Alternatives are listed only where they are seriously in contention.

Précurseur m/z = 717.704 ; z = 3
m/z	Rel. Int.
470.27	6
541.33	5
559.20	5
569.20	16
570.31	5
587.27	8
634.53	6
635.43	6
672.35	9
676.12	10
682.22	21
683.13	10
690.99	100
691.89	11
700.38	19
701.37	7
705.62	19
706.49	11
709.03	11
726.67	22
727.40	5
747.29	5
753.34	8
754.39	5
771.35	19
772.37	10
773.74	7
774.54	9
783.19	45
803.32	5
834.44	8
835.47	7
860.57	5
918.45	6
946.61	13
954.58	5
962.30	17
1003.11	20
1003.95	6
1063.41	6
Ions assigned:
m/z 834.44: y7
m/z 1063.41: y9 +TQ
m/z 690.99: y12++ +PGY
m/z 726.67: y13++ +A
m/z 783.19: y14++ +I
m/z 918.45: y17++ +DGV
m/z 962.30: y18++ +S
m/z 587.27: b6
m/z 700.38: b7 +I
m/z 771.35: b8 +A
m/z 946.61: b18++
m/z 569.20: b6-H2O
m/z 753.34: b8-H2O
m/z 672.35: a7
m/z 570.31: b6-H2O M+1
m/z 701.37: b7 M+1
m/z 772.37: b8 M+1
ID: EVSDGVIAPGYTQEAFNLLK, probability 99%
Calculated mass: 2150.0895 Da
Bonds covered: 8 of 19
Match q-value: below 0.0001
Taxon: Bemisia tabaci
Order not shown by the fragments: E1-V2, D4-V6, P9-Y11, T12-Q13, E14-L18, L19-K20

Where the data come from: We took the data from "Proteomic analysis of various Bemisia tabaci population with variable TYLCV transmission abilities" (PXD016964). The sample comes from Bemisia tabaci. Experimental condition: material: whole adult insects; medium: cotton seedlings. Protein digestion was performed with trypsin. Which instrument? LTQ Orbitrap Velos. Low-resolution MS/MS; allow 0.5 m/z on fragment masses.